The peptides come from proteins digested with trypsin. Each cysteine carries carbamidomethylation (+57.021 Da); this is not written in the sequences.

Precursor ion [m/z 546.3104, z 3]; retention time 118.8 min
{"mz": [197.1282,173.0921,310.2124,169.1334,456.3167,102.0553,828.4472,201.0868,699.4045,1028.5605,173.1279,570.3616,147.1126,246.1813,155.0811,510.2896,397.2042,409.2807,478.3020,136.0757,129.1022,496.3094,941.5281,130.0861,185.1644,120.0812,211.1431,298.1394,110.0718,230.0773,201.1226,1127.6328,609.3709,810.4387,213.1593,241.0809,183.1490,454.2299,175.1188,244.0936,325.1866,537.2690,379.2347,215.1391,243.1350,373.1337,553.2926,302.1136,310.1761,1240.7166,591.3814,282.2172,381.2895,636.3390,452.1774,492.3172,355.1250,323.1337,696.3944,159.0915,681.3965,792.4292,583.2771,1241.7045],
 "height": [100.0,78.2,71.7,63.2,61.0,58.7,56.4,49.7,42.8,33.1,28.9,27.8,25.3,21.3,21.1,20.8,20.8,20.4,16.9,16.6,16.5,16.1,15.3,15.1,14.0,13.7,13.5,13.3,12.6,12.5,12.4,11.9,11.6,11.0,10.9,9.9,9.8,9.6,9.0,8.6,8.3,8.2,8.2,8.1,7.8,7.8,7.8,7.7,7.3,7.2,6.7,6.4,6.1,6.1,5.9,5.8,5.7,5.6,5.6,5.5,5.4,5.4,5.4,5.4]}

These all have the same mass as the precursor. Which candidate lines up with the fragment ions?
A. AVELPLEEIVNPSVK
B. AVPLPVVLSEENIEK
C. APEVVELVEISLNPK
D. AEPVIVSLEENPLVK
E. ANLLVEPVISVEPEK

The peptide is AEPVIVSLEENPLVK (D). Matched fragment ions of the b and y series: 4 for A, 2 for B, 4 for C, 15 for D and 1 for E.

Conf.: 99%
Marked peaks: 102.06 immonium E, 129.10 y_1-H2O+, 130.09 y_1-NH3+, 147.11 y_1+, 169.13 PV-CO internal, 173.09 a_2+, 173.13 SL-CO internal, 183.15 PL-CO internal, 185.16 VI-CO internal, 197.13 PV internal, 201.09 b_2+, 201.12 SL internal, 211.14 PL internal, 213.16 VI internal, 215.14 LE-CO internal, 243.14 LE internal, 244.09 EN internal, 246.18 y_2+, 298.14 b_3+, 310.21 PVI internal, 325.19 NPL internal, 355.13 EEN-H2O internal, 373.13 EEN internal, 397.20 b_4+, 409.28 PVIV internal, 454.23 ENPL internal, 456.32 y_4+, 496.31 PVIVS internal, 510.29 b_5+, 570.36 y_5+, 681.40 y_6-H2O+, 696.39 b_7+, 699.40 y_6+, 810.44 y_7-H2O+, 828.45 y_7+, 941.53 y_8+, 1028.56 y_9+, 1127.63 y_10+, 1240.72 y_11+